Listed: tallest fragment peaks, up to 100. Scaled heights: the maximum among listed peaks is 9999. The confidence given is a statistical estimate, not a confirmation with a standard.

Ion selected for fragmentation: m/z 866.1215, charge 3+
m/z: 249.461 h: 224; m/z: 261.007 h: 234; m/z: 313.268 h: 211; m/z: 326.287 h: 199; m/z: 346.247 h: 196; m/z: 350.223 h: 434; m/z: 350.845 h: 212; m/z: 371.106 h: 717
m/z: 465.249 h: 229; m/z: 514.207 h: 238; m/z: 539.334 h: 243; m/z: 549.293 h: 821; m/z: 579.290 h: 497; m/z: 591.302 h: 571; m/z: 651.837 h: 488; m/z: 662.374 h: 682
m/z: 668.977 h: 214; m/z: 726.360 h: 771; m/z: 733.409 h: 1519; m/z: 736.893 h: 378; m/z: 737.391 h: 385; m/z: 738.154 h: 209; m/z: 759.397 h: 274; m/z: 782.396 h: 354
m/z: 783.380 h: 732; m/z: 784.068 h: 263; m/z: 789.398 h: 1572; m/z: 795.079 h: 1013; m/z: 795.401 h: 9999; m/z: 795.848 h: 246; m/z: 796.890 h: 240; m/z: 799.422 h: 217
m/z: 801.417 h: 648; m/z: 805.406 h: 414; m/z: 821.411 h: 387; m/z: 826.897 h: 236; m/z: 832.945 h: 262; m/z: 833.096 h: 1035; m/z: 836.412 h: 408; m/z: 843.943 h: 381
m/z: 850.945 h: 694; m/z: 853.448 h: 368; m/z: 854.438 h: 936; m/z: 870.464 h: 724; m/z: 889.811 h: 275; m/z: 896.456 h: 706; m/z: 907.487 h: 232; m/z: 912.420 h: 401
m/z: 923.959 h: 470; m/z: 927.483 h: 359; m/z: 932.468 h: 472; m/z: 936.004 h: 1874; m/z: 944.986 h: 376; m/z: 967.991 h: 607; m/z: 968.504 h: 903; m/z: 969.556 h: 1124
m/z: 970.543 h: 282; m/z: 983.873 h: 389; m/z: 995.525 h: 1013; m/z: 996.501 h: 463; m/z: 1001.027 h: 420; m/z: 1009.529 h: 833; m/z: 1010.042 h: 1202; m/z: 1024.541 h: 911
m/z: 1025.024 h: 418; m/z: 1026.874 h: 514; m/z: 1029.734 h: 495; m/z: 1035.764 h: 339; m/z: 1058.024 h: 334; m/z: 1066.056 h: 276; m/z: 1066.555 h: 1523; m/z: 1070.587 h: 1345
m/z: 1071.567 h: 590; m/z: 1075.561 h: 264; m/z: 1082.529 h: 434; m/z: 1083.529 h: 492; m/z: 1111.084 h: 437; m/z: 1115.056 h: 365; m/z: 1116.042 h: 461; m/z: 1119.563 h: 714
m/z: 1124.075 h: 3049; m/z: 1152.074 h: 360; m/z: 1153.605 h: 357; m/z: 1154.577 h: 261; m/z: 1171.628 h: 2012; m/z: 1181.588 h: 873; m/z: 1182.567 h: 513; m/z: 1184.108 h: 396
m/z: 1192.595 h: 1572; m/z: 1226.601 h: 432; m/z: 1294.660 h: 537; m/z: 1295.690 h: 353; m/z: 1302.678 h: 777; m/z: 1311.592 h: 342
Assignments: y5 = 549.293 | y6 = 662.374 | y7 = 733.409 | y8 = 870.464 | y10 = 1070.587 | y11 = 1171.628 | y12 = 1302.678 | y12 2+ = 651.837 | y14 2+ = 736.893 | y15 2+ = 801.417 | y16 2+ = 850.945 | y17 2+ = 907.487 | y18 2+ = 936.004 | y19 2+ = 1009.529 | y20 2+ = 1066.555 | y21 2+ = 1124.075 | y22 2+ = 1192.595 | y22 3+ = 795.401 | y23 3+ = 833.096 | b3 = 350.223 | b4 = 465.249 | b5 = 579.290 | b6 = 726.360 | b7 = 783.380 | b8 = 896.456 | b9 = 995.525 | b11 = 1181.588 | b11 2+ = 591.302 | b12 = 1294.660 | b17 2+ = 932.468 | b18 2+ = 967.991 | b19 2+ = 1024.541 | y8-NH3 = 853.448 | y11-H2O = 1153.605 | y18-NH3 2+ = 927.483 | y19-NH3 2+ = 1001.027 | y20-NH3 2+ = 1058.024 | y21-H2O 2+ = 1115.056 | y22-NH3 2+ = 1184.108 | b15-H2O 2+ = 805.406 | b17-NH3 2+ = 923.959 | b20-H2O 2+ = 1066.056 | b22-H2O 2+ = 1152.074 | int HDNF = 514.207 | y14 2+ M+1 = 737.391
Shortlist:
#1 VIHDNFGIVEGLMTTVHAITATQ[+0.9840]K, 0.90
Modifications: deamidation on Q23
Formula: C115H186N30O36S
Calculated monoisotopic mass: 2595.3367 Da
Mass error: +2.3 ppm
Bond coverage: 18 of 23
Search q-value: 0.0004
Protein: Glyceraldehyde-3-phosphate dehydrogenase (GAPDH, P04406)
Observed mass: 2595.343 Da
Stretches of unproven order: T15-V16, T20-K24

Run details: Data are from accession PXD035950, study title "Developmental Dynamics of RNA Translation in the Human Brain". The sample is from Homo sapiens. Digestion of the proteins employed trypsin. The spectra come from LTQ Orbitrap Velos, and fragmentation was by CID.